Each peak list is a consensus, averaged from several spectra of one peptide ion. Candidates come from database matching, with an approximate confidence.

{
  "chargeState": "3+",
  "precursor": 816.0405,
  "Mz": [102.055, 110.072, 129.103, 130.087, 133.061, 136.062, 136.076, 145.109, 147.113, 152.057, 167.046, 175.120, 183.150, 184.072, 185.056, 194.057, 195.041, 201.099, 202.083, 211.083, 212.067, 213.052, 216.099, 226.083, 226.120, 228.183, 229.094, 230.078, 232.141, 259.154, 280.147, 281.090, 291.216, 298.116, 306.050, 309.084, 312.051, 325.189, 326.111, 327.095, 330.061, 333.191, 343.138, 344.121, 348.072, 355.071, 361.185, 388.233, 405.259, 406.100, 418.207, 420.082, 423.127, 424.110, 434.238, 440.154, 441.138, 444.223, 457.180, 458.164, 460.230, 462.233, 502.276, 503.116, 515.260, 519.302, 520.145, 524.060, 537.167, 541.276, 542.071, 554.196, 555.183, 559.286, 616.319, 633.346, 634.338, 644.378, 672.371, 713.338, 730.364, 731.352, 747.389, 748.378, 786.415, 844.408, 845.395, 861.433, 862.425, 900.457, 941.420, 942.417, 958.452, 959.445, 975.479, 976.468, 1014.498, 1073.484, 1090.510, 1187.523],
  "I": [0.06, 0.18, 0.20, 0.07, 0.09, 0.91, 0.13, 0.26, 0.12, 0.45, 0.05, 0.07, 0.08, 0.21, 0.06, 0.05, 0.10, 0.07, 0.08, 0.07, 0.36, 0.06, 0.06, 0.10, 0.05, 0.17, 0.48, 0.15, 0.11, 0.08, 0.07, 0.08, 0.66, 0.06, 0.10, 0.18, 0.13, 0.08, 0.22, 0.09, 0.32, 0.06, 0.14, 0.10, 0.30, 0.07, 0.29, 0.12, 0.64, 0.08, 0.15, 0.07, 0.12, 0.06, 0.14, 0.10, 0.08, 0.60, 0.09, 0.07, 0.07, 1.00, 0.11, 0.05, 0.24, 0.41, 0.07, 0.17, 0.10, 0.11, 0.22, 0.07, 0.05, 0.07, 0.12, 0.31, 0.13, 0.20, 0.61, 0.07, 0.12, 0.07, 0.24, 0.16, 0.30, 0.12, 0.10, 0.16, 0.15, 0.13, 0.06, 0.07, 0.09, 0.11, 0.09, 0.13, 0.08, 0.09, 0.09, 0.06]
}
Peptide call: [iTRAQ4plex]-K[iTRAQ4plex]TTS[Phospho]NNNNNDNNNNNNK[iTRAQ4plex] (0.45); else [iTRAQ4plex]-K[iTRAQ4plex]TT[Phospho]SNNNNNDNNNNNNK[iTRAQ4plex] (0.35); else [iTRAQ4plex]-K[iTRAQ4plex]T[Phospho]TSNNNNNDNNNNNNK[iTRAQ4plex] (0.15)
Same sequence; the site is what is uncertain.
Ions assigned (first sequence):
y1	291.22
y2	405.26
y3	519.30
y4	633.35
y5	747.39
y6	861.43
y7	975.48
y8	1090.51
b6	1014.50
y2-NH3	388.23
y3-NH3	502.28
y4-NH3	616.32
y5-NH3	730.36
y6-NH3	844.41
y7-NH3	958.45
y8-NH3	1073.48
y9-NH3	1187.52
int(NNN)	343.14
int(NND)	344.12
int(NNNN)	457.18
int(NNND)	458.16
whole tag	145.11
y6+i	862.43

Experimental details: organism=Plasmodium falciparum. The fragmentation method was HCD.